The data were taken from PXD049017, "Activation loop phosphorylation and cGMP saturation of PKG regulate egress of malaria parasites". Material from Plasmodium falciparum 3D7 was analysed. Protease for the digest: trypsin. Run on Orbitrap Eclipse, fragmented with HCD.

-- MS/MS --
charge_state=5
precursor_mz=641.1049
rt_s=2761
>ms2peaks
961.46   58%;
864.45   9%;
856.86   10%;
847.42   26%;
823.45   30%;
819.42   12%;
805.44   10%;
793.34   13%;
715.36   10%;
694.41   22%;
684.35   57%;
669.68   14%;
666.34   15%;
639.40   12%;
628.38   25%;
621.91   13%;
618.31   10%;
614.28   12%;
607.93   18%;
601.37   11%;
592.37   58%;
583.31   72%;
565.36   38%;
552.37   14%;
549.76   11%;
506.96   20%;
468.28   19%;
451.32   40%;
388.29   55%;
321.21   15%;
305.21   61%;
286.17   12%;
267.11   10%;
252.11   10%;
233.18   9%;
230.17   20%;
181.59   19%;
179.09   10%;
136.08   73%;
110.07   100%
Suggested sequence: (tmtpro)-YDTYNHEENDGS(ph)HK(tmtpro)EENK(tmtpro), very strong, 99%
Mods: a TMTpro tag on the N-terminus, phosphorylation on S12, a TMTpro tag on K14 and a TMTpro tag on K18
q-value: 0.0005
Source protein: Putative E3 ubiquitin-protein ligase protein PFF1365c (PFF1365c, C6KTB7)
Position in protein: 3611-3628
Observed mass: 3200.488 Da
Order not shown by the fragments: E8-D10, G11-H13
Ion assignments: Imm-H (110.07) | Imm-Y (136.08) | int. NH (252.11) | int. HE (267.11) | whole tag (305.21) | y1 (451.32) | b1 (468.28) | b6 2+ (549.76) | y2 (565.36) | b2 (583.31) | b7 2+ (614.28) | y5 2+ (628.38) | b3-H2O (666.34) | b3 (684.35) | y3 (694.41) | b10 2+ (793.34) | y4-H2O (805.44) | a4 (819.42) | y4 (823.45) | b4 (847.42) | b5 (961.46)